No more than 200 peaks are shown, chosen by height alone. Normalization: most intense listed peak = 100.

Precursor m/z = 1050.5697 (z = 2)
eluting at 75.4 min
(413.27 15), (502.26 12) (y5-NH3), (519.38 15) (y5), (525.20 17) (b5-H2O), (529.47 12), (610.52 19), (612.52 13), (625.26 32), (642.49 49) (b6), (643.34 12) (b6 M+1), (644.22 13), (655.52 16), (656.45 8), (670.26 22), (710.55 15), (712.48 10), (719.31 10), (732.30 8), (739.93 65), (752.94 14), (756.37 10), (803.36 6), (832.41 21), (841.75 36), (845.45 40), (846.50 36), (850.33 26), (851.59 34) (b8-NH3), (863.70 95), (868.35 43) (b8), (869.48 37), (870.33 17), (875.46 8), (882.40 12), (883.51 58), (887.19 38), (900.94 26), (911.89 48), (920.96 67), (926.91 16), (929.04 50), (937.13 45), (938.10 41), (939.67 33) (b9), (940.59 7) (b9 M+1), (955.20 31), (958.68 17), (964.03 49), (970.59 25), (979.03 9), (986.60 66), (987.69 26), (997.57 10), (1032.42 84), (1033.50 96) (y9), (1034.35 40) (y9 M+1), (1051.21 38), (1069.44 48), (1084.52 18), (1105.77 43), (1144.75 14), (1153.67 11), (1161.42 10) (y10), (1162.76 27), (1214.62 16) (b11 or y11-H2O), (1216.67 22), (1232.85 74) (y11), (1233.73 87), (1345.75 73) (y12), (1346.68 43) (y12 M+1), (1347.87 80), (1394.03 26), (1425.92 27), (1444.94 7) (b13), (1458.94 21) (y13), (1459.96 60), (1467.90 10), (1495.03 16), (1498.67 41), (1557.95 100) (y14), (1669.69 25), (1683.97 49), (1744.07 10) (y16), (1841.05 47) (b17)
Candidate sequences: {"LDKGEVIIAQFTEHTSAIK": "confident"}
Cleavages seen: 10 of 18 | Protein match: Transcription attenuation protein MtrB (mtrB, P19466) | Position in protein: 38-56 | Taxon: Bacillus subtilis | Stretches of unproven order: L1-K3, G4-E5, F11-E13, T15-A17, I18-K19

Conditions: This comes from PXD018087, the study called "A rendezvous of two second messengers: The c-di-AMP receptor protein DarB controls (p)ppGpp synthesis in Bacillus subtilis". Sample from Bacillus subtilis subsp. subtilis str. 168. Sample conditions: strain: 168; material: affinity pull-down eluate; extract: SDS-PAGE gel band, in-gel trypsin digest. Digestion enzyme: trypsin. The fragments were produced by CID. Expect fragment mass errors of up to 0.5 m/z.